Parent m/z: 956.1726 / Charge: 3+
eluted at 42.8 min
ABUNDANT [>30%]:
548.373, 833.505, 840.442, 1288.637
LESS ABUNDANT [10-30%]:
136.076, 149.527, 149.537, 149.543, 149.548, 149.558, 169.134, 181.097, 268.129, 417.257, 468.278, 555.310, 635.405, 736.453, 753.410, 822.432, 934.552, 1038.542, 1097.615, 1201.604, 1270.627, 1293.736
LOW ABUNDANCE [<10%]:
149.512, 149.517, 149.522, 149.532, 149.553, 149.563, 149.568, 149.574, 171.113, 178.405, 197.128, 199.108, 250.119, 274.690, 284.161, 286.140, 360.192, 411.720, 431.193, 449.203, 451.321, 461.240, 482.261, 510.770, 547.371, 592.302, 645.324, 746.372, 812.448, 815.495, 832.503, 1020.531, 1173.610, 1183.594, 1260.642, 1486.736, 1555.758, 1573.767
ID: [TMTpro]-YSPTSPTYSPTSPVYTPTSPK[TMTpro] (confidence 99%)
Explained intensity: 79% | From protein: DNA-directed RNA polymerase II subunit RPB1 (POLR2A, P24928) | Residues: 1888-1908 | Taxon: Homo sapiens | Observed mass: 2865.496 Da | Residues the ladder does not order: P3-T4, P6-T7, P10-T11, P13-V14
Identified fragments: {"136.076": "imm. Y", "169.134": "PV-CO internal", "171.113": "PT-CO internal", "181.097": "PT-H2O internal", "197.128": "PV internal", "199.108": "PT internal", "268.129": "SPT-H2O internal", "274.690": "y2++", "284.161": "SPV internal", "286.140": "SPT internal", "360.192": "PVY internal", "417.257": "y5++", "449.203": "SPTY internal", "451.321": "y1", "461.240": "PVYT internal", "468.278": "b1", "482.261": "PTSPV internal", "548.373": "y2", "555.310": "b2", "635.405": "y3", "645.324": "PTSPVY internal", "736.453": "y4", "753.410": "b4", "812.448": "a5", "815.495": "y5-H2O", "822.432": "b5-H2O", "833.505": "y5", "840.442": "b5", "934.552": "y6", "1020.531": "b7-H2O", "1038.542": "b7", "1097.615": "y7", "1173.610": "a8", "1183.594": "b8-H2O", "1201.604": "b8", "1260.642": "a9", "1270.627": "b9-H2O", "1288.637": "b9", "1293.736": "y9", "1486.736": "b11", "1555.758": "b12-H2O", "1573.767": "b12"}

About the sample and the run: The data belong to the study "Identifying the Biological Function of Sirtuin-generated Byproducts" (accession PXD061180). Biological source: Homo sapiens. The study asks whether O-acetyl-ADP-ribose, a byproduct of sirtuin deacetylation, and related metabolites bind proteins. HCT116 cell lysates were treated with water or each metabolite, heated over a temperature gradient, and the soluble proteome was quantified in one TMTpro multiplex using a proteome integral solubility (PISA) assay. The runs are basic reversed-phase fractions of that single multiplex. HCT116 NP-40 lysates treated 30 min with 1 mM metabolite or water, heated 48-58 °C, soluble fraction pooled, SP3 trypsin/LysC digestion, TMTpro labelling, basic RP fractionation (12 fractions), nanoLC-MS/MS on Orbitrap Fusion Lumos, HCD MS2. Sample conditions: strain: HCT116; material: cell lysate; extract: soluble fraction after 48-58 °C heat gradient; multiplexed treatments: water control, O-acetyl-ADP-ribose, ADP-ribose, nicotinamide, NAD, AMP (1 mM each). The protein sample was treated with trypsin for digestion. MS instrument: Orbitrap Fusion Lumos | fragmentation: HCD.